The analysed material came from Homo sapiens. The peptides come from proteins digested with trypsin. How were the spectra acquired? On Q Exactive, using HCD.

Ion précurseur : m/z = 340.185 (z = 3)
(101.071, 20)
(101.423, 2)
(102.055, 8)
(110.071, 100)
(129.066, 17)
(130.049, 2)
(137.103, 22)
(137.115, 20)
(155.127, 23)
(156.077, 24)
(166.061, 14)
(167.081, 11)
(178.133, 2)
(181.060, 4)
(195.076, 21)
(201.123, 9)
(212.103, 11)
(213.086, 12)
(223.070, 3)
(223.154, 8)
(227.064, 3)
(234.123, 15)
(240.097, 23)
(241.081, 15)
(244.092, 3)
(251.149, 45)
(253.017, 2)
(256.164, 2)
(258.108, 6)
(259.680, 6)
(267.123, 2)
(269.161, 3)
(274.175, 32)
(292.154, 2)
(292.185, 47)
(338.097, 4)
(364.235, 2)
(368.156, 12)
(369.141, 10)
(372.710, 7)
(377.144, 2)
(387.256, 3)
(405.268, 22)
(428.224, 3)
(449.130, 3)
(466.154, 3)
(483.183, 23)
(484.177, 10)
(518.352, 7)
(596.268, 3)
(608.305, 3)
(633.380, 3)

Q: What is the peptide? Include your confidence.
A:
1. QEQDLLHK(+8.01) [0.99]

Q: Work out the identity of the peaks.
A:
101.071: a(1)
102.055: immonium E
110.071: immonium H
137.115: y(1)-H2O
155.127: y(1)
223.154: internal LH-CO
240.097: b(2)-H2O
241.081: b(2)-NH3
244.092: internal QD
251.149: internal LH
258.108: b(2)
259.680: y(4) 2+
274.175: y(2)-H2O
292.185: y(2)
364.235: internal LLH
368.156: b(3)-H2O
369.141: b(3)-NH3
372.710: y(6)-NH3 2+
387.256: y(3)-H2O
405.268: y(3)
483.183: b(4)-H2O
518.352: y(4)
596.268: b(5)-H2O
633.380: y(5)

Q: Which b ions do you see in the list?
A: b2.